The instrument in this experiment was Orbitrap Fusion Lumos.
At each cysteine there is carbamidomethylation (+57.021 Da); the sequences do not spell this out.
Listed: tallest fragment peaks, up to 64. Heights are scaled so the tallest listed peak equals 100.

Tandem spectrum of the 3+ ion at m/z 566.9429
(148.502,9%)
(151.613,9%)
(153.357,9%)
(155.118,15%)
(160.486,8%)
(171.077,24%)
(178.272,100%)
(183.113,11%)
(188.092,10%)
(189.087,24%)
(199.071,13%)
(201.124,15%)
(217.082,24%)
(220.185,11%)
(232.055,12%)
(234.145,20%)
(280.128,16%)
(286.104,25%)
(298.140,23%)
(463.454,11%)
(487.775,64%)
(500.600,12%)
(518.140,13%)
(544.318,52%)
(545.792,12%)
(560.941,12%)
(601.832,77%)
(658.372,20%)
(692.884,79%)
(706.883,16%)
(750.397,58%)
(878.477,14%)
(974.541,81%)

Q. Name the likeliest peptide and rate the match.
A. TDS[+79.9663]IDIPVRQPYSK
Confidence: 98%

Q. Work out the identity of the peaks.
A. y8 = 974.541 | y12-H3PO4 2+ = 692.884 | y10 2+ = 601.832 | y8 2+ = 487.775 | y13-H3PO4 2+ = 750.397 | y9 2+ = 544.318 | b3-H3PO4 = 286.104 | b2 = 217.082 | a2 = 189.087 | y11 2+ = 658.372 | y2 = 234.145 | b2-H2O = 199.071 | prec-H2O 3+ = 560.941

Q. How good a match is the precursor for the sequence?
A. The mass error is +2.5 ppm, as the calculated m/z is 566.9415.